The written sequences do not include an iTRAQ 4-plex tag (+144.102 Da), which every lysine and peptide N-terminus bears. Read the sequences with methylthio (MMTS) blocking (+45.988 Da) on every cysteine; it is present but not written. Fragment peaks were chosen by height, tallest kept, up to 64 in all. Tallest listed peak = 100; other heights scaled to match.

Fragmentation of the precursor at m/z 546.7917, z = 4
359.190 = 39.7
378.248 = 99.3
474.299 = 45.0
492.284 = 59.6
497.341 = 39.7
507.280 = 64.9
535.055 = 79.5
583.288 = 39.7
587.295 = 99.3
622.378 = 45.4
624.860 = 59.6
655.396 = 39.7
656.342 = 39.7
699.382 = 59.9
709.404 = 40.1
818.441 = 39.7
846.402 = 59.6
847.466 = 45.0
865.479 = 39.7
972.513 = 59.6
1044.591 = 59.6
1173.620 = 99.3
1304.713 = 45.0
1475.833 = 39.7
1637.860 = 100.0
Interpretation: RPTMSEVVEMLM[Oxidation]IESK (65%); or RPTMSEVVEM[Oxidation]LMIESK (20%)
Fragment matches, taking the likeliest candidate:
y2: 378.248
y3: 507.280
b5^2: 359.190
b6: 846.402
b9^2: 587.295
b5-H2O: 699.382

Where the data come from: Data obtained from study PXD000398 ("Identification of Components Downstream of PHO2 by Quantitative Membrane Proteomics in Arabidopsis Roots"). Material from Arabidopsis thaliana was analysed. The study searched for proteins downstream of the ubiquitin-conjugating enzyme PHO2 in Arabidopsis roots. It used iTRAQ-labelled quantitative membrane proteomics, comparing wild type and the pho2 mutant under two phosphate growth conditions, with SCX-fractionated replicate sets. The sample: material: root; fraction: SCX fraction 48. Digestion: trypsin. Source instrument: TripleTOF 5600.